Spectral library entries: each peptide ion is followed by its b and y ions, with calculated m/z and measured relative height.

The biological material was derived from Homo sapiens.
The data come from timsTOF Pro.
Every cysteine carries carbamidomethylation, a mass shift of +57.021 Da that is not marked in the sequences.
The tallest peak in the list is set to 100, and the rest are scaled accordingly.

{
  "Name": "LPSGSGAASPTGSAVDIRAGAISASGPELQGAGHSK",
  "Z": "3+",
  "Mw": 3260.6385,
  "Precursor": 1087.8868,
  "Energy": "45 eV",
  "mz": [442.230, 556.284, 584.291, 641.325, 684.342, 728.357, 783.897, 825.410, 1012.524, 1141.548, 1325.644, 1438.729, 1509.766],
  "intensity": [7, 69, 82, 40, 40, 93, 100, 80, 63, 31, 42, 94, 22],
  "label": ["b5+", "y6+", "y12++", "b8+", "y7+", "b9+", "y17++", "b10+", "b23++", "b14+", "y14+", "y15+", "y16+"]
}

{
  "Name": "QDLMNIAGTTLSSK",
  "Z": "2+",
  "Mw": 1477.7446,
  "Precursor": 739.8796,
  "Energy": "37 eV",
  "mz": [244.093, 321.177, 357.177, 434.261, 488.217, 535.309, 602.260, 636.356, 693.378, 715.344, 764.415, 786.381, 877.499, 944.451, 991.542, 1122.582, 1158.582, 1235.666, 1332.646],
  "intensity": [3, 29, 27, 19, 31, 39, 54, 15, 59, 29, 100, 39, 39, 6, 63, 9, 14, 16, 14],
  "label": ["b2+", "y3+", "b3+", "y4+", "b4+", "y5+", "b5+", "y6+", "y7+", "b6+", "y8+", "b7+", "y9+", "b9+", "y10+", "y11+", "b11+", "y12+", "b13+"]
}

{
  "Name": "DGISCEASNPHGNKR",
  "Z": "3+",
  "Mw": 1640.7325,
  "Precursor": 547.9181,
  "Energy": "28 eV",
  "mz": [286.140, 354.699, 373.172, 455.236, 474.278, 490.755, 555.276, 611.337, 635.291, 670.270, 678.807, 708.390, 822.433, 909.465, 980.502, 1109.545],
  "intensity": [35, 36, 13, 30, 25, 32, 28, 42, 28, 22, 100, 35, 22, 35, 17, 20],
  "label": ["b3+", "y6++", "b4+", "y8++", "y4+", "y9++", "y10++", "y5+", "y11++", "b13++", "y12++", "y6+", "y7+", "y8+", "y9+", "y10+"]
}

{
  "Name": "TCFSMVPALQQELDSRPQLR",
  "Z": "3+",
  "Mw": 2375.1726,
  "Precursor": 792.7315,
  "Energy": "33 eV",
  "mz": [262.086, 409.154, 496.186, 627.227, 726.295, 756.448, 825.950, 875.484, 941.004, 984.520, 984.559, 1058.054],
  "intensity": [36, 34, 26, 50, 12, 25, 100, 51, 31, 33, 39, 23],
  "label": ["b2+", "b3+", "b4+", "b5+", "b6+", "y6+", "y14++", "y15++", "y16++", "y17++", "y8+", "y18++"]
}

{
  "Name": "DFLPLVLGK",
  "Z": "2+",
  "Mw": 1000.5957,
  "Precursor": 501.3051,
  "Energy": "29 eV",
  "mz": [263.103, 317.218, 376.187, 416.287, 529.371, 626.424, 739.508],
  "intensity": [49, 43, 7, 42, 18, 100, 25],
  "label": ["b2+", "y3+", "b3+", "y4+", "y5+", "y6+", "y7+"]
}